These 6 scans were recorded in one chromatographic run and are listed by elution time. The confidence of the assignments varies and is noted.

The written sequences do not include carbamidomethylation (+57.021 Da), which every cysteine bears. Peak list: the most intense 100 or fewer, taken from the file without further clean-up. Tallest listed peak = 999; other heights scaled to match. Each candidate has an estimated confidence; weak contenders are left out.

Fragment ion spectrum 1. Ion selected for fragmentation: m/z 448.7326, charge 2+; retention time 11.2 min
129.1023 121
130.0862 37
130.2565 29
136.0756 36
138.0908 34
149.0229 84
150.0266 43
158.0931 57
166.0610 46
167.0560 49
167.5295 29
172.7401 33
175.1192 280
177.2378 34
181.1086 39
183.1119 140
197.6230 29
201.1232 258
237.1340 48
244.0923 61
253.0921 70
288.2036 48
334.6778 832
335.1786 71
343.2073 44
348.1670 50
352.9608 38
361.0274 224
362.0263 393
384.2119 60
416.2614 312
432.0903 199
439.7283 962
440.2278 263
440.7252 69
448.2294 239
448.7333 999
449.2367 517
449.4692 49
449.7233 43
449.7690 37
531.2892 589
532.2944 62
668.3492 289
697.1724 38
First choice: EVHDQIR (prob. 98%)
From protein: Transportin (tnpo, Q55CQ7) | Observed mass: 895.451 Da
Assignments:
448.7333,precursor 2+
439.7283,precursor-H2O 2+
334.6778,y5 2+
531.2892,y4
449.2367,precursor 2+ isotope
416.2614,y3
668.3492,y5
175.1192,y1
440.2278,precursor-H2O 2+ isotope
201.1232,a2
335.1786,y5 2+ isotope
253.0921,internal HD
440.7252,precursor-H2O 2+ 2nd isotope
532.2944,y4 isotope
244.0923,internal DQ
384.2119,y6 2+
158.0931,y1-NH3
348.1670,b3-H2O
237.1340,internal VH
288.2036,y2

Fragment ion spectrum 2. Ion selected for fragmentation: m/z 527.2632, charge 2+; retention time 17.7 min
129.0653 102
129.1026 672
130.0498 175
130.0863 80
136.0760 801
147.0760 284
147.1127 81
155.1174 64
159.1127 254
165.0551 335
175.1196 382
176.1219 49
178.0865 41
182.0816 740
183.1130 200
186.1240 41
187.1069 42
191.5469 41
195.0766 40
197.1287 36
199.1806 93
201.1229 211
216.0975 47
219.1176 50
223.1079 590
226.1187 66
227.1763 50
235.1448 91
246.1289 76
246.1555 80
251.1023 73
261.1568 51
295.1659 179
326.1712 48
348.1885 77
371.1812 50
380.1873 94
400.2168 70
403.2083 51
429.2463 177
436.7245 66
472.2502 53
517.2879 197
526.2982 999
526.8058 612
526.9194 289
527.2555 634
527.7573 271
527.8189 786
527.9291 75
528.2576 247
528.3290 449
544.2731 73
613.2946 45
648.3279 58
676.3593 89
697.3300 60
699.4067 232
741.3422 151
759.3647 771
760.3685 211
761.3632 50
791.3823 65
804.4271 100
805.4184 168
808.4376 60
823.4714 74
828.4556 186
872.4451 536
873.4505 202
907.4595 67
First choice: KAAEGSSQIY (prob. 60%)
Observed mass: 1052.512 Da
Assignments:
136.0760,Imm-Y
759.3647,b8
182.0816,y1
872.4451,b9
760.3685,b8 isotope
873.4505,b9 isotope
183.1130,b2-NH3
295.1659,y2
741.3422,b8-H2O
380.1873,b8 2+
544.2731,b6
400.2168,b4
436.7245,b9 2+
371.1812,b8-H2O 2+
613.2946,b7-H2O

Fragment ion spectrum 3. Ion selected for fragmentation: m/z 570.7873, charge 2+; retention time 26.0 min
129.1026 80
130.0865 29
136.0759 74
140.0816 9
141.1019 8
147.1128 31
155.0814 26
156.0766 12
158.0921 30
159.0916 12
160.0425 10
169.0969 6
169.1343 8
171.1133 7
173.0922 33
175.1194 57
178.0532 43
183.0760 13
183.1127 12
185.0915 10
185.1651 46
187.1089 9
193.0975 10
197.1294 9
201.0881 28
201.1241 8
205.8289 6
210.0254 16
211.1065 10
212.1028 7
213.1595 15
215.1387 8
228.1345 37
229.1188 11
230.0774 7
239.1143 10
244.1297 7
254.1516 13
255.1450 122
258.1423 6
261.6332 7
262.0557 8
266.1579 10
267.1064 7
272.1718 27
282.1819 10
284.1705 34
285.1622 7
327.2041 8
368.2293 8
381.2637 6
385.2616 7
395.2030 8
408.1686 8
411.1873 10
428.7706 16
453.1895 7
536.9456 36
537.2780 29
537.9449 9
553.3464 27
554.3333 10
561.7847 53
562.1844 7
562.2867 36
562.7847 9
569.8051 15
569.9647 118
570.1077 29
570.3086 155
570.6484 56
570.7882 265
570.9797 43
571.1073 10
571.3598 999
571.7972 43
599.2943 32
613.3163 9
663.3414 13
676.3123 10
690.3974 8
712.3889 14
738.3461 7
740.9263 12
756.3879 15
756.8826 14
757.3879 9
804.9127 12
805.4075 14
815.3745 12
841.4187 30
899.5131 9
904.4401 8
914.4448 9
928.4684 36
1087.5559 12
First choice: EAVEIWEHK (prob. 90%)
From protein: Secreted protein A (p17, O77257) | Observed mass: 1139.560 Da
Assignments:
570.7882,precursor 2+
129.1026,y1-H2O
561.7847,precursor-H2O 2+
562.2867,precursor-H2O 2+ isotope
284.1705,y2
173.0922,a2
599.2943,y4
147.1128,y1
841.4187,y6
130.0865,y1-NH3
201.0881,b2
712.3889,y5
183.0760,b2-H2O
159.0916,Imm-W
411.1873,b4-H2O
562.7847,precursor-H2O 2+ 2nd isotope
395.2030,y3-H2O
453.1895,internal WEH

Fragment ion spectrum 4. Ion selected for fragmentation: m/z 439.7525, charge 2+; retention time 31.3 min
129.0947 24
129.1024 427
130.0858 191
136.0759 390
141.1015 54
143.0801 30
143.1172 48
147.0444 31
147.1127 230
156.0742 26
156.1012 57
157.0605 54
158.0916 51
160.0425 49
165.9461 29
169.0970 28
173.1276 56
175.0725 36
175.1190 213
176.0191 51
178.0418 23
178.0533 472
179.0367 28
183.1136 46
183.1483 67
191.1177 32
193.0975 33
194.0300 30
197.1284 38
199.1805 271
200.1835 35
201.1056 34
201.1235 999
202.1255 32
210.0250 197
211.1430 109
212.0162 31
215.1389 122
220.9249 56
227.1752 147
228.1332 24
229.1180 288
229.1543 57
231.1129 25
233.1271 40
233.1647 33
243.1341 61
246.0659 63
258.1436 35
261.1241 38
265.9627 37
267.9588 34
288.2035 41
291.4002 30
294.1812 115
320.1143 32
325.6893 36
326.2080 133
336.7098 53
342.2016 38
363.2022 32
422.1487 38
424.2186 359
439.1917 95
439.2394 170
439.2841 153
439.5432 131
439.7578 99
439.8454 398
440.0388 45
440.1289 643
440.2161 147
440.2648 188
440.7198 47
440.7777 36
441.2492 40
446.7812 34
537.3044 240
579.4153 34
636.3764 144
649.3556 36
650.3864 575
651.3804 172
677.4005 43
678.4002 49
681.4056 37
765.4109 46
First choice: LDIDKFK (prob. 55%)
Observed mass: 877.490 Da
Assignments:
201.1235,a2
650.3864,y5
129.1024,y1-H2O
229.1180,b2
537.3044,y4
147.1127,y1
130.0858,y1-NH3
294.1812,y2
765.4109,y6
342.2016,b3
202.1255,a2 isotope

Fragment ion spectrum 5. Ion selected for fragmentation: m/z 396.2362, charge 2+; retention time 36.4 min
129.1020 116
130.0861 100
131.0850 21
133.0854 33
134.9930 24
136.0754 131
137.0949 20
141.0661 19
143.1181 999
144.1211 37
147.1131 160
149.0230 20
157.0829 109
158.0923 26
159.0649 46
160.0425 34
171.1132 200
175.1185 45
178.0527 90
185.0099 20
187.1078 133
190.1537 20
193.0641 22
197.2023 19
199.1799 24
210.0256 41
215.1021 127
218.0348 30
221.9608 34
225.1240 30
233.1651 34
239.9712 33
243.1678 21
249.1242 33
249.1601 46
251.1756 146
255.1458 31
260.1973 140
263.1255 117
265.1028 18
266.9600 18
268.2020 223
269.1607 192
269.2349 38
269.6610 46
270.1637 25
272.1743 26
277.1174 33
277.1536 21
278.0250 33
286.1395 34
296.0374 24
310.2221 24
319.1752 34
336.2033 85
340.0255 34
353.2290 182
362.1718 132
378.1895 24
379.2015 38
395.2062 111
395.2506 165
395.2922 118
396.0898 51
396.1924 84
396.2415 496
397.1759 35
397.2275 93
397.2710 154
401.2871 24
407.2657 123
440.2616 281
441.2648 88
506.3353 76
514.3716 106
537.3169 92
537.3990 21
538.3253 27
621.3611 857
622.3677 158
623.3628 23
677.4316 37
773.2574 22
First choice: GIDVFLK (prob. 85%)
From protein: C3H1-type domain-containing protein (DDB_G0290947, Q54FE2) | Observed mass: 790.458 Da
Assignments:
143.1181,a2
621.3611,y5
171.1132,b2
147.1131,y1
622.3677,y5 isotope
260.1973,y2
187.1078,internal DV-CO
362.1718,internal DVF
215.1021,internal DV
407.2657,y3
129.1020,y1-H2O
130.0861,y1-NH3
506.3353,y4
144.1211,a2 isotope
286.1395,b3
243.1678,y2-NH3

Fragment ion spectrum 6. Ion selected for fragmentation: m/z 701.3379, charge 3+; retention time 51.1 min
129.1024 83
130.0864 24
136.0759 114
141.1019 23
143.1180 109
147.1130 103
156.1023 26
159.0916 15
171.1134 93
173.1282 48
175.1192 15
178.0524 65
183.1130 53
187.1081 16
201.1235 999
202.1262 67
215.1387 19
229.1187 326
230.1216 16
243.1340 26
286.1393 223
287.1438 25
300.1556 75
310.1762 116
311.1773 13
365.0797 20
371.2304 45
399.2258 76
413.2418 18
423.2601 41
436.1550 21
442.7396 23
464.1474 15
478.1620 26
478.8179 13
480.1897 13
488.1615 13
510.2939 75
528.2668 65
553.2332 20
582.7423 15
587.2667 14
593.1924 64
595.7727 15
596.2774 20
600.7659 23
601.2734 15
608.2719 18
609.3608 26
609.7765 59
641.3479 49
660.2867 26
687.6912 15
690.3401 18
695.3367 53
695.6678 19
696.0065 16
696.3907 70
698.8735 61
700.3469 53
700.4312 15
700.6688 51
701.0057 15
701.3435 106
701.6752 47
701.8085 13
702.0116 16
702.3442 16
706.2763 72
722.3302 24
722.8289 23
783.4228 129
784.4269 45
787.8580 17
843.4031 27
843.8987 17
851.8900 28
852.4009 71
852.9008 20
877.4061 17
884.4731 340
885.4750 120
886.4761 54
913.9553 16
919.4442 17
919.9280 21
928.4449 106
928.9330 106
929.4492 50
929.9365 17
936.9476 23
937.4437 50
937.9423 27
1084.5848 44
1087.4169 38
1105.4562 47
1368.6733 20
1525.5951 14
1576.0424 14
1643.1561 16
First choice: unidentified
Observed mass: 2100.992 Da

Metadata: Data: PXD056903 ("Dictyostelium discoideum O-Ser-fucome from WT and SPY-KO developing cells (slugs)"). The sample material stems from Dictyostelium discoideum. O-fucosylated proteins of Dictyostelium discoideum slugs were captured by immunoprecipitation with anti-O-Ser-fucose antibodies. Wild-type AX3 was compared with a spy knockout lacking the O-fucosyltransferase, using three biological replicates with three technical replicates each. Anti-FOS antibody bead immunoprecipitation from CHAPS lysate, elution with methylfucoside in urea, reduction, alkylation, LysC/trypsin digestion, C18 cleanup; nanoLC 75 min gradient, Q Exactive Plus, stepped HCD, top 20. Recorded for this sample: strain: AX3; genotype: wild type; treatment: immunoprecipitation with anti-O-Ser-fucose antibody; extract: anti-FOS immunoprecipitate. Proteins were proteolysed with trypsin. Instrument = Q Exactive Plus; fragmentation = HCD.